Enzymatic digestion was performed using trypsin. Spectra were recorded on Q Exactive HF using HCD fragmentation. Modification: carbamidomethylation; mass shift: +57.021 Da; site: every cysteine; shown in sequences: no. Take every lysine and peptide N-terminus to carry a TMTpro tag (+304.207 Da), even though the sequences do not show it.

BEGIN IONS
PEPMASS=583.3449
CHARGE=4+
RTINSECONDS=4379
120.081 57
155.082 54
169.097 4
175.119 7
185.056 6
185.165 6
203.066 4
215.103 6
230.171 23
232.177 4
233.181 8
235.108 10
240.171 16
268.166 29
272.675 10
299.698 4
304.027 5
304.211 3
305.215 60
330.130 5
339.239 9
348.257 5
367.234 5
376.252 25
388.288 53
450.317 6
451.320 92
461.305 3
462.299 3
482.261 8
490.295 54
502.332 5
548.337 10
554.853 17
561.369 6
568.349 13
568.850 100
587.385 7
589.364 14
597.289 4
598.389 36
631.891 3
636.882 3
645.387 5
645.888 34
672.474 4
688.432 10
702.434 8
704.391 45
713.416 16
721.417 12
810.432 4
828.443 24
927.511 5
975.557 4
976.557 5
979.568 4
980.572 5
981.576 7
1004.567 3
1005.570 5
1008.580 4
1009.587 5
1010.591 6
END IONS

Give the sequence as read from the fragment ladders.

Precursor record: m/z 583.3449 | charge 4+ | neutral mass 2329.350 Da.

y series | from C-terminus | start H2O + H+ (19.018):
y1 451.320: +432.302 = K(+304.21)
y2 598.389: +147.069 = F
y3 713.416: +115.027 = D
y4 828.443: +115.027 = D
y5 927.511: +99.068 = V
Gap between the last y ion and the whole peptide (MH+): 1402.85 = a gap that this step does not resolve

Beginning at a proton (1.007), read the b ions from the N-terminus:
b1 376.252: +375.245 = A with the terminal +304.21
b2 490.295: +114.043 = N
b3 589.364: +99.069 = V
b4 704.391: +115.027 = D

The complement of y 927.511 lies 699.46 from b 704.391: a gap that this step does not resolve

Result: ANVD{699.46}VDDFK, incomplete where a mass is shown.

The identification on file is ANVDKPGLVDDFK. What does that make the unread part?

Gap 699.46 -> K[+304.2071]PGL (699.460)
Calculated mass 2329.346 Da; observed 2329.350 Da.

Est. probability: 99%
Annotation: [(568.850, "b5++"), (451.320, "y1+"), (305.215, "intact tag"), (120.081, "Imm-F"), (490.295, "b2+"), (155.082, "int PG"), (704.391, "b4+"), (598.389, "y2+"), (645.888, "b7++"), (268.166, "int PGL"), (376.252, "b1+"), (828.443, "y4+"), (713.416, "y3+"), (589.364, "b3+"), (548.337, "int DK"), (482.261, "int PGLVD"), (702.434, "b8++"), (587.385, "int KPG"), (215.103, "int VD"), (561.369, "a3+"), (367.234, "int PGLV"), (645.387, "int DKP"), (927.511, "y5+"), (348.257, "a1+"), (330.130, "int VDD"), (597.289, "int PGLVDD"), (299.698, "y2++"), (810.432, "y4-H2O+"), (636.882, "b7-H2O++"), (462.299, "a2+")]